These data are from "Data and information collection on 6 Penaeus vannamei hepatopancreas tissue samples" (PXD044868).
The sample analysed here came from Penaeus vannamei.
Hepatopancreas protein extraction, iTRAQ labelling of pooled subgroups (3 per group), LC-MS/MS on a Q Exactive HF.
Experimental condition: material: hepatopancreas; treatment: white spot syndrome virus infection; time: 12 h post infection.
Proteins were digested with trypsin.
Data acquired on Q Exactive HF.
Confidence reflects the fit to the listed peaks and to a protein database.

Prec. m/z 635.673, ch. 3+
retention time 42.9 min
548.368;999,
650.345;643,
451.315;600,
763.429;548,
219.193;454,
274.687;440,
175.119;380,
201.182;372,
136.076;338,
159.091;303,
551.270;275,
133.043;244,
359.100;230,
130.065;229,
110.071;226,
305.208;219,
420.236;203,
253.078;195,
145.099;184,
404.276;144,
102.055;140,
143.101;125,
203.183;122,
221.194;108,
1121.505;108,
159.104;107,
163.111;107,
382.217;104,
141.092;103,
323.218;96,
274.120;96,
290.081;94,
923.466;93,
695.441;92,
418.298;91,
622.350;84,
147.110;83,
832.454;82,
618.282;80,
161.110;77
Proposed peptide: (itraq8)-DMVLC(cam)ESAFPK(itraq8), probability 0.99
Mods: an iTRAQ 8-plex tag on the N-terminus, carbamidomethylation on C5 and an iTRAQ 8-plex tag on K11
Molecular formula: C70[13C]14H137N19[15N]2O24S2
Monoisotopic mass: 1903.9997 Da
Share of listed intensity explained: 49%
Bonds covered: 8 of 10
Specificity: one end was not made by the enzyme
Assignments:
102.055	Imm-E
133.043	Imm-C(cam)
274.120	int. LC(cam)
274.687	y2(2+)
290.081	int. C(cam)E
420.236	b1
451.315	y1
548.368	y2
551.270	b2
622.350	a3
650.345	b3
695.441	y3
763.429	b4
923.466	b5